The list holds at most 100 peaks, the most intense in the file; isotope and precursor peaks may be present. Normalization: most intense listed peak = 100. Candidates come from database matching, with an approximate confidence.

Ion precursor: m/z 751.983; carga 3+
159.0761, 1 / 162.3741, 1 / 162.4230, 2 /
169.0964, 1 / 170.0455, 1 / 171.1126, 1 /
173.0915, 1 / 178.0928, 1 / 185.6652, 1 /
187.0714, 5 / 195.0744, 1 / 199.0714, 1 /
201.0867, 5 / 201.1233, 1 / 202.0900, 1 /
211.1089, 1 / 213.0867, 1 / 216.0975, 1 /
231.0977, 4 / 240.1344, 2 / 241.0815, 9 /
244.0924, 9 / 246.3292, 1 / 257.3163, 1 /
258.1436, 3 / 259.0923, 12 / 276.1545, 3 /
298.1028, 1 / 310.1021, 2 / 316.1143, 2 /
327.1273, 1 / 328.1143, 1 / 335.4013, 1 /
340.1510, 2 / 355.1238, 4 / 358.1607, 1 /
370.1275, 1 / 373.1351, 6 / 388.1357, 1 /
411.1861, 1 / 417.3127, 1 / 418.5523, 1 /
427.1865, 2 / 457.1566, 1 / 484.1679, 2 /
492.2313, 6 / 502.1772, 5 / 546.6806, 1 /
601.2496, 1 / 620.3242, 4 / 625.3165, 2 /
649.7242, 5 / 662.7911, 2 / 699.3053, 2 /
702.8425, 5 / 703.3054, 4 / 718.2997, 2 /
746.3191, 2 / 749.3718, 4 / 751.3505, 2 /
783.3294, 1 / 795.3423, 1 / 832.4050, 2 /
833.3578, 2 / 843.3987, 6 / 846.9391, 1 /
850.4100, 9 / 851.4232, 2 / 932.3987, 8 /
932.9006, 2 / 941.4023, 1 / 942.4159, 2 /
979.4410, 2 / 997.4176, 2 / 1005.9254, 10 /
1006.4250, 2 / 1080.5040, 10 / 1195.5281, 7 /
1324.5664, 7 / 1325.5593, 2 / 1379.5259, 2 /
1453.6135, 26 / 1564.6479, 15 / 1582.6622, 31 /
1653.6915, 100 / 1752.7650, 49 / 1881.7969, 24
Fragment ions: 258.14 is y2-H2O | 276.15 is y2 | 340.15 is internal EEV-H2O | 358.16 is internal EEV | 388.14 is internal EEE | 492.23 is y4 | 620.32 is y5 | 662.79 is y11^2 | 718.30 is y12-H2O^2 | 746.32 is prec-NH3^3 | 749.37 is y6 | 832.41 is y7-H2O | 850.41 is y7 | 979.44 is y8 | 1080.50 is y9 | 1195.53 is y10 | 1324.57 is y11 | 1325.56 is y11 iso1 | 1453.61 is y12
Proposed sequence: GDEEEVAAEEDTETEKSEEK (confidence 0.98)
Calculated monoisotopic mass: 2252.9292 Da
Explained intensity: 20%
Residues whose order the peaks leave open: G1-A8, S17-E18, E19-K20

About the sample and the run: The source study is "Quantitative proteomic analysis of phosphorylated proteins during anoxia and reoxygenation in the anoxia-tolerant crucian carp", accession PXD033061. The origin of the sample is Carassius carassius. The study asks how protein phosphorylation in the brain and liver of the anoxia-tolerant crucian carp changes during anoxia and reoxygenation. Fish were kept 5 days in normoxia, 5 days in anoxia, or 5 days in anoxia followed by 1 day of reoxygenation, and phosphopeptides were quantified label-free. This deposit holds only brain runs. Experimental condition: material: brain; extract: phosphopeptides (TiO2 enrichment). The protease used was trypsin. The measurements were made on Q Exactive.